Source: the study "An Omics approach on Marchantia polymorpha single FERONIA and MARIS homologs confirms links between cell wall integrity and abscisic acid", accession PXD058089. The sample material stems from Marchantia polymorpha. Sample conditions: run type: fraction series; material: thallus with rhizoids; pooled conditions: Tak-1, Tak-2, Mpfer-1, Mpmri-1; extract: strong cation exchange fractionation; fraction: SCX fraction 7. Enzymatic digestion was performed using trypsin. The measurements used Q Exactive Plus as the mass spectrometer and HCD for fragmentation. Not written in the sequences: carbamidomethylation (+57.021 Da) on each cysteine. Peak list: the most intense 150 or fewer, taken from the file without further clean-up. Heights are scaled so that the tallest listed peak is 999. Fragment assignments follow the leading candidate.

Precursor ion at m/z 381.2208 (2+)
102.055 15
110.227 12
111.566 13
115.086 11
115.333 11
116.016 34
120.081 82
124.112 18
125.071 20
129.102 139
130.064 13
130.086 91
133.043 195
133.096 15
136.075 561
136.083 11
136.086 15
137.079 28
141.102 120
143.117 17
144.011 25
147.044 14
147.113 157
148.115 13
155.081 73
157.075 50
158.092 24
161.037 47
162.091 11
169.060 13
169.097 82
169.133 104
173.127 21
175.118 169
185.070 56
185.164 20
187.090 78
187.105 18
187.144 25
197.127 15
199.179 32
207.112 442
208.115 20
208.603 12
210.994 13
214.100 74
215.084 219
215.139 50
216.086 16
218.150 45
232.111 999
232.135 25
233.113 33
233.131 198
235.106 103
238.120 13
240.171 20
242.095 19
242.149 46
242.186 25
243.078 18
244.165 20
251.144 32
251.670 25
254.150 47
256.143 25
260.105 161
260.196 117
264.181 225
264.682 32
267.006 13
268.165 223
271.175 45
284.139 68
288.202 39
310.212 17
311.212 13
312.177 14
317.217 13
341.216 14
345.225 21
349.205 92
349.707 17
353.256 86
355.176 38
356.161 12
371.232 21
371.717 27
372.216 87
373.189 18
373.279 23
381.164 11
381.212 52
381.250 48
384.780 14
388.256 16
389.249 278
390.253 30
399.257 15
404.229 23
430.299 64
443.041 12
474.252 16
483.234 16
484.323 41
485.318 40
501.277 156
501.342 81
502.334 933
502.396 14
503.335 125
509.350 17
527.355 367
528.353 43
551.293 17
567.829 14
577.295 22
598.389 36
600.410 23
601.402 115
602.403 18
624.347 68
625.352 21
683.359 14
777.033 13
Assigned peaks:
mz,ion
175.118,y1
288.202,y2
389.249,y3
502.334,y4
251.670,y4 2+
260.105,b3
373.189,b4
158.092,y1-NH3
271.175,y2-NH3
484.323,y4-H2O
242.095,b3-H2O
355.176,b4-H2O
232.111,a3
372.216,prec-H2O 2+
242.149,int(GAL)
399.257,int(ALTL)
233.113,a3 isotope
390.253,y3 isotope
503.335,y4 isotope
Sequence: MGALTLR
ID confidence: 0.80
Observed mass: 760.427 Da
Likely also present: YAPGLLK, charge 2, m/z 381.23; its peaks: y1 147.113, b2 235.106, y2 260.196, y3 373.279, y4 430.299, y5 527.355, y6 598.389